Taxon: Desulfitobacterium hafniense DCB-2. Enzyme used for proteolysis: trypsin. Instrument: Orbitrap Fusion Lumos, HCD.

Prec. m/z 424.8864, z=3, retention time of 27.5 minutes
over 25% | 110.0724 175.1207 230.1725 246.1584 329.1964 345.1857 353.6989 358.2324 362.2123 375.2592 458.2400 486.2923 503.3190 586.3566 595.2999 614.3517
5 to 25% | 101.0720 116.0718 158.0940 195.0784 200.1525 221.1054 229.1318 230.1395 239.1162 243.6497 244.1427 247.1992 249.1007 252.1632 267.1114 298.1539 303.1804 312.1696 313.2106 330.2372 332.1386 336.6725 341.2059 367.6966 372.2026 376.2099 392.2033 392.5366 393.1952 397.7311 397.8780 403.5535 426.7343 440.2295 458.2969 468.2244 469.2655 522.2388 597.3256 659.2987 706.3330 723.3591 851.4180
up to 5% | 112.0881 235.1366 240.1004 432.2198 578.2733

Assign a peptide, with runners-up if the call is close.
[TMT6plex]-QQQHEM[Oxidation]AR
ID confidence: 99%
Could also be: -

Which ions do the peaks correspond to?
175.1207 is y1 | 246.1584 is y2 | 393.1952 is y3 | 522.2388 is y4 | 659.2987 is y5 | 358.2324 is b1 | 486.2923 is b2 | 614.3517 is b3 | 376.2099 is b4^2 | 158.0940 is y1-NH3 | 229.1318 is y2-NH3 | 329.1964 is y3-CH4SO | 458.2400 is y4-CH4SO | 595.2999 is y5-CH4SO | 723.3591 is y6-CH4SO | 851.4180 is y7-CH4SO | 469.2655 is b2-NH3 | 597.3256 is b3-NH3 | 367.6966 is b4-NH3^2 | 432.2198 is b5-NH3^2 | 330.2372 is a1 | 458.2969 is a2 | 586.3566 is a3 | 403.5535 is parent-CH4SO^3 | 239.1162 is int. HE-CO | 249.1007 is int. HE-H2O | 267.1114 is int. HE | 101.0720 is immonium Q | 110.0724 is immonium H | 112.0881 is immonium R-NH3 | 230.1725 is tag ion

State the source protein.
histidine kinase (Dhaf_0916, B8FY92), residues 364 to 371.